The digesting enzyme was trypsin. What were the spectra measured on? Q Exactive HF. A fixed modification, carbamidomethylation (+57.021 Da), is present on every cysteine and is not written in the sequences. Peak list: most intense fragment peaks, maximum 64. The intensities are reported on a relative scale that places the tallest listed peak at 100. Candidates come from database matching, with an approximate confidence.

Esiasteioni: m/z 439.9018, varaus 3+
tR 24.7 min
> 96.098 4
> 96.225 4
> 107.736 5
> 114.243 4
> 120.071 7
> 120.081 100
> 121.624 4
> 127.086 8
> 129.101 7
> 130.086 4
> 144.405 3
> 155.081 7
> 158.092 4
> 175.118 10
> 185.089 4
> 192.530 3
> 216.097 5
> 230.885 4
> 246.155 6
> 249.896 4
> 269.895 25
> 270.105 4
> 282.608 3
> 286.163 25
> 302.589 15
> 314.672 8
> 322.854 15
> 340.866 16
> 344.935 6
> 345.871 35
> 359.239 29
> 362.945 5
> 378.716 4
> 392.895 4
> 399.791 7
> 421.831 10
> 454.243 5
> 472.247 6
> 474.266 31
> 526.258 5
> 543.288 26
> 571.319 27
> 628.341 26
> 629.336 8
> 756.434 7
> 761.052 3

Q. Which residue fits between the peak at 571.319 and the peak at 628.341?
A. Measured gap 57.022 versus residue mass 57.021: a match to glycine (G).

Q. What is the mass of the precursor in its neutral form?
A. With 1.00728 as the proton mass, (m/z − 1.00728) × 3 = 1316.684 Da.

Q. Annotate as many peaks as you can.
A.
- F immonium, 120.081
- internal-GP-CO, 127.086
- internal-GP, 155.081
- y1-NH3, 158.092
- y1, 175.118
- internal-NT, 216.097
- y2, 246.155
- internal-GPD, 270.105
- y5++, 286.163
- y6++, 314.672
- y3, 359.239
- b5-H2O, 454.243
- b5, 472.247
- y4, 474.266
- b6-NH3, 526.258
- b6, 543.288
- y5, 571.319
- y6, 628.341

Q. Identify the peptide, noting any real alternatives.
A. KNTAGAFGPDLAR
Chance of being right: 99%
Not ruled out: -